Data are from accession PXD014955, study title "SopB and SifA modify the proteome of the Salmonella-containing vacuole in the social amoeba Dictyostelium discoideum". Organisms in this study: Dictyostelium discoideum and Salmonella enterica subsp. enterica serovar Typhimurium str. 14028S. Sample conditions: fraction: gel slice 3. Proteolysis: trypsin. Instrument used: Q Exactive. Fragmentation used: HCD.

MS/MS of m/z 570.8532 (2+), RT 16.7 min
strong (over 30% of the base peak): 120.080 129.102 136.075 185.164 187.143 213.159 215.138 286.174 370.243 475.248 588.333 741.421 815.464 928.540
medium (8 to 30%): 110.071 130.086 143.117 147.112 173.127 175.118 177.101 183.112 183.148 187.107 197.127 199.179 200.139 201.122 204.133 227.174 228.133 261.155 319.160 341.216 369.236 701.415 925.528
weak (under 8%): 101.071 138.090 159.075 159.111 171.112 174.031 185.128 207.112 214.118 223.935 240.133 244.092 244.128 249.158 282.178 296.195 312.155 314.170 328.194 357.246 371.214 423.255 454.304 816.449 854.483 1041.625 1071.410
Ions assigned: y1-18 at 129.102, y1-17 at 130.086, y1 at 147.112, a2 at 185.164, b2 at 213.159, y2 at 319.160, int(LLN) at 341.216, b4-17 at 423.255, int(LLNL) at 454.304, y4 at 475.248, y5 at 588.333, y6 at 701.415, y7 at 815.464, y8 at 928.540, y9 at 1041.625
ID: VLLNLLGVD[Carbamidomethyl]K (moderate, 75%) or anything else (very low, 25%)
Observed mass: 1139.692 Da